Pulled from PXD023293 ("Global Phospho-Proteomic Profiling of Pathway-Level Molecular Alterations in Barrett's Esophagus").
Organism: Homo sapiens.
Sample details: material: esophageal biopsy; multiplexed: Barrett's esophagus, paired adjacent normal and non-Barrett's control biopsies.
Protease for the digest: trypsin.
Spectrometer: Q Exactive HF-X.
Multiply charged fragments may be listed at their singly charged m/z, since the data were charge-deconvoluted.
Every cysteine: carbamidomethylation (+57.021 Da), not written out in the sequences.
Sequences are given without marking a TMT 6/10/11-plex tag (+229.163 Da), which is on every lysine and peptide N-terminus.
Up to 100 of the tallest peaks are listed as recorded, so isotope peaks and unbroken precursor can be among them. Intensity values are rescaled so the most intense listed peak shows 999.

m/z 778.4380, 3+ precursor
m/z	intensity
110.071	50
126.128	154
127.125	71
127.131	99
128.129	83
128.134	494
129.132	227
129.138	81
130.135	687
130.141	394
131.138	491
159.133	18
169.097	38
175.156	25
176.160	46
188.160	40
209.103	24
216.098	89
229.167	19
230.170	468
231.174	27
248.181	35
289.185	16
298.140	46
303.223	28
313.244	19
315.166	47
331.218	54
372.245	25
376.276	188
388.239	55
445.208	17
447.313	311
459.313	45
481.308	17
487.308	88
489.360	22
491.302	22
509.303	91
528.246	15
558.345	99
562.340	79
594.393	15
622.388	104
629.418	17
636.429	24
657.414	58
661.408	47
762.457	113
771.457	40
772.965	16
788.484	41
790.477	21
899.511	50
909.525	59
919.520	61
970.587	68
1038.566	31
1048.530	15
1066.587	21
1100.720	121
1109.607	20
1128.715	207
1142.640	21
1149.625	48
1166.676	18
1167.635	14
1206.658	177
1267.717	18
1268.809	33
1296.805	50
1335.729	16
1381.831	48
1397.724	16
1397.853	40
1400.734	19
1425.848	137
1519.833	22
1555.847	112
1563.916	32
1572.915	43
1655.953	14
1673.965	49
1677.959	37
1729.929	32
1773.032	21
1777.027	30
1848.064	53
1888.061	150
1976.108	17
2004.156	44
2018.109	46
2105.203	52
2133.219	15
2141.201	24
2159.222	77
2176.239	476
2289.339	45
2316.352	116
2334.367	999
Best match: AAHLPAEFTPAVHASLDK
Certainty: probable
Calculated monoisotopic mass: 2332.2945 Da
Precursor error: -1.0 ppm
Explained intensity: 45%
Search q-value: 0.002
From protein: Hemoglobin subunit alpha (HBA1, P69905)
Residues: 111-128
Organism: Homo sapiens
Observed mass: 2332.292 Da
Peak assignments: 130.135 tag reporter, 128.134 tag reporter, 131.138 tag reporter, 230.170 whole tag, 130.141 tag reporter, 129.132 tag reporter, 376.276 y(1), 126.128 tag reporter, 762.457 y(5), 622.388 b(4), 127.131 tag reporter, 509.303 b(3), 128.129 tag reporter, 129.138 tag reporter, 127.125 tag reporter, 919.520 b(7), 110.071 imm. H, 899.511 y(6), 1149.625 b(9)-18, 1729.929 b(15), 231.174 whole tag isotope, 372.245 b(2), 491.302 y(2), 1066.587 b(8), 790.477 b(6), 1166.676 y(9), 1267.717 y(10), 481.308 a(3), 1335.729 b(11), 594.393 a(4), 1167.635 b(9)